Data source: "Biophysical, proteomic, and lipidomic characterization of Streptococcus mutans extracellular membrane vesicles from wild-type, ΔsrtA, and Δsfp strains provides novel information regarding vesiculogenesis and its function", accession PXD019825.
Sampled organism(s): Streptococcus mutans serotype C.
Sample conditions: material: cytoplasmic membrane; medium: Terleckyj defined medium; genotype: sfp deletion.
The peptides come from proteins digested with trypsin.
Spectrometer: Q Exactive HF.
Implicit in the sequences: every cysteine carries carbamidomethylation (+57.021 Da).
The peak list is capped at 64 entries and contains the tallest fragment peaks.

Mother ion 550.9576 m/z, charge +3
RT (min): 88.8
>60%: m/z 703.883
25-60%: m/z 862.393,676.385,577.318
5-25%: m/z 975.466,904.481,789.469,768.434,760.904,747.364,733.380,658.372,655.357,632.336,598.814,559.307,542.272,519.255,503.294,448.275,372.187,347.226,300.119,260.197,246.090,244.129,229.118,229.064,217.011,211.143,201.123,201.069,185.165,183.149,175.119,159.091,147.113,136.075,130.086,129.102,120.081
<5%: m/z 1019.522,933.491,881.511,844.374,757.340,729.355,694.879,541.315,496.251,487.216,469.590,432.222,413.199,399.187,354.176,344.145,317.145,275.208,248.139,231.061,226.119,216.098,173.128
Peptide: DKQFLDDIVETSLK - 99%
Modified residues: none
Chemical formula: C73H119N17O26
Calculated monoisotopic mass: 1649.8512 Da
Share of listed intensity explained: 51%
Bonds covered: 12 of 13
Protein: Phosphate import ATP-binding protein PstB 2 (pstB2, Q8DU23)
Residues: 132-145
Residues whose order the peaks leave open: D1-K2
Explained peaks:
* 147.113 = y1
* 260.197 = y2
* 347.226 = y3
* 448.275 = y4
* 577.318 = y5
* 676.385 = y6
* 789.469 = y7
* 1019.522 = y9
* 244.129 = b2
* 372.187 = b3
* 519.255 = b4
* 632.336 = b5
* 747.364 = b6
* 862.393 = b7
* 975.466 = b8
* 129.102 = y1-H2O
* 130.086 = y1-NH3
* 559.307 = y5-H2O
* 658.372 = y6-H2O
* 226.119 = b2-H2O
* 354.176 = b3-H2O
* 729.355 = b6-H2O
* 844.374 = b7-H2O
* 173.128 = SL-CO internal
* 201.123 = SL internal
* 229.118 = LD internal
* 231.061 = DD internal
* 344.145 = LDD internal
* 120.081 = F immonium